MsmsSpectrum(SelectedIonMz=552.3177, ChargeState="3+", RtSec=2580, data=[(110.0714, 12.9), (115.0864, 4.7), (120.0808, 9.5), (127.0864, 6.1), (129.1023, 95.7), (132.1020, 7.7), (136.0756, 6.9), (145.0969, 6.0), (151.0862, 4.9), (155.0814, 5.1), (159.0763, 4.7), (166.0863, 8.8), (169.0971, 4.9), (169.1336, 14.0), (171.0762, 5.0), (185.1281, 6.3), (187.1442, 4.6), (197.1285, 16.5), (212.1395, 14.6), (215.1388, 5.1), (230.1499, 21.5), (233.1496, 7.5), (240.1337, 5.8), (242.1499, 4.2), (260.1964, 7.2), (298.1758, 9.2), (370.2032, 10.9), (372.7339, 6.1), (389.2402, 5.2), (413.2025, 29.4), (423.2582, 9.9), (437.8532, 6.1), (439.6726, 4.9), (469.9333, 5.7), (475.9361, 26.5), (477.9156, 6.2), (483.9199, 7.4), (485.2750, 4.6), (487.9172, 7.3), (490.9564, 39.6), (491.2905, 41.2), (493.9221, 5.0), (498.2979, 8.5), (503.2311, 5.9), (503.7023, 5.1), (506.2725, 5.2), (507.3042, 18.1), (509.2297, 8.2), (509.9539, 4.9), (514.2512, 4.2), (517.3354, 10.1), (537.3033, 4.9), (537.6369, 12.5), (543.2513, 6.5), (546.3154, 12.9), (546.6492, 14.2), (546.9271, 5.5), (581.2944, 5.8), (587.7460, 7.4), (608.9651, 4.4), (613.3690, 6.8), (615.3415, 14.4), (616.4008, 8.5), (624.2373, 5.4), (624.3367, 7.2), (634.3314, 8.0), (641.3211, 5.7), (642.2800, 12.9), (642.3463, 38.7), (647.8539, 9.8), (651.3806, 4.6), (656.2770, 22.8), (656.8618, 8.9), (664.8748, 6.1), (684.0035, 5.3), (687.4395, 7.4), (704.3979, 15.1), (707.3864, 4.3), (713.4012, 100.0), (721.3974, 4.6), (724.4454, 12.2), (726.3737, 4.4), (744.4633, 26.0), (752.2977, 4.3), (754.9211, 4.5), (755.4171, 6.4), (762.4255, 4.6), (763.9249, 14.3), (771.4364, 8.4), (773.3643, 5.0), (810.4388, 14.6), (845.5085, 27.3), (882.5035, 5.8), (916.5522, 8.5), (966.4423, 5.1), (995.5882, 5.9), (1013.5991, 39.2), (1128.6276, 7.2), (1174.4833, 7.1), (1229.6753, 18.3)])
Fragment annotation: 132.1020 is y1, 159.0763 is int TG, 169.0971 is int PA, 169.1336 is int PV-CO, 197.1285 is int PV, 212.1395 is b2-H2O, 230.1499 is b2, 260.1964 is y2, 298.1758 is int TPV, 370.2032 is b7++, 372.7339 is y7++, 389.2402 is y3, 413.2025 is int PVTD, 423.2582 is y8++, 475.9361 is y14+++, 498.2979 is y10-H2O++, 507.3042 is y10++, 517.3354 is y4, 546.3154 is p-H2O+++, 546.6492 is p-H2O+++ M+1, 581.2944 is int PVTDPA, 615.3415 is y12++, 616.4008 is y5, 624.3367 is b6-H2O, 642.3463 is b6, 664.8748 is y13++, 687.4395 is y6, 704.3979 is y14-H2O++, 713.4012 is y14++, 744.4633 is y7, 754.9211 is y15-H2O++, 755.4171 is y15-NH3++, 762.4255 is b15++, 763.9249 is y15++, 810.4388 is b8, 845.5085 is y8, 916.5522 is y9, 995.5882 is y10-H2O, 1013.5991 is y10, 1128.6276 is y11, 1229.6753 is y12
Rank 1: KTPVTDPATGAVKEKI
How sure: 0.99
Mods: none; Formula: C73H127N19O24; Theoretical neutral mass: 1653.9301 Da; Precursor error: +0.7 ppm; Share of listed intensity explained: 53%; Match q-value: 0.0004; Observed mass: 1653.931 Da; Order not fixed by the main ion series: none

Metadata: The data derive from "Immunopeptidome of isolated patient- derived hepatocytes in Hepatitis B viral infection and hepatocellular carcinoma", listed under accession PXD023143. In terms of species, the sample is from Homo sapiens. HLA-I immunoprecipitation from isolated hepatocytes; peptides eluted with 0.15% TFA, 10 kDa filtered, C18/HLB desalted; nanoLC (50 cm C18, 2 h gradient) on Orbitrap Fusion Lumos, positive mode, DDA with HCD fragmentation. The sample: extract: HLA-I bound peptides (immunoprecipitation). No protease was added before measurement. Acquisition details: instrument Orbitrap Fusion Lumos, fragmentation HCD.